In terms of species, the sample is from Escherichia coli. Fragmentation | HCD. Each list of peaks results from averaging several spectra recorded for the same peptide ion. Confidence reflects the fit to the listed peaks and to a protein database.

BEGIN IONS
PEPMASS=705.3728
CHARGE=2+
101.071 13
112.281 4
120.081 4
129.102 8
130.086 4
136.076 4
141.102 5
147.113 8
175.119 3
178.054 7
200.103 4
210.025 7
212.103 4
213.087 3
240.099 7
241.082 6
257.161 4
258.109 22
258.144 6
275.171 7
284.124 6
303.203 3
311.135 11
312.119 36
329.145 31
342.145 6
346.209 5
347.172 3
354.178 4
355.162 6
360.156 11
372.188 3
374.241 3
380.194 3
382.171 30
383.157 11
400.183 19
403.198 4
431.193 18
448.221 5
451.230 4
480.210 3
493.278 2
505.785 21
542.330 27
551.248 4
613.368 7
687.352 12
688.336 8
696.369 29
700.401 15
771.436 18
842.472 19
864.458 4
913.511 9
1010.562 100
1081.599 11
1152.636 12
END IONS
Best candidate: QEAAPAAASAPAAGVK
Probability: 0.99
Modifications: none
Calculated monoisotopic mass: 1408.7310 Da
Share of listed intensity explained: 76%
Bonds covered: 12 of 15
Order not shown by the fragments: Q1-E2, P11-A12, G14-V15
Peak labels:
mz,ion
101.071,a1
129.102,y1-H2O
130.086,y1-NH3
147.113,y1
200.103,internal AAG
240.099,b2-H2O
241.082,b2-NH3
258.109,b2
303.203,y3
311.135,b3-H2O
312.119,b3-NH3
329.145,b3
372.188,a4
374.241,y4
382.171,b4-H2O
383.157,b4-NH3
400.183,b4
480.210,b5-NH3
505.785,y12^2
542.330,y6
551.248,b6-NH3
613.368,y7
696.369,p-H2O^2
700.401,y8
771.436,y9
842.472,y10
913.511,y11
1010.562,y12
1081.599,y13
1152.636,y14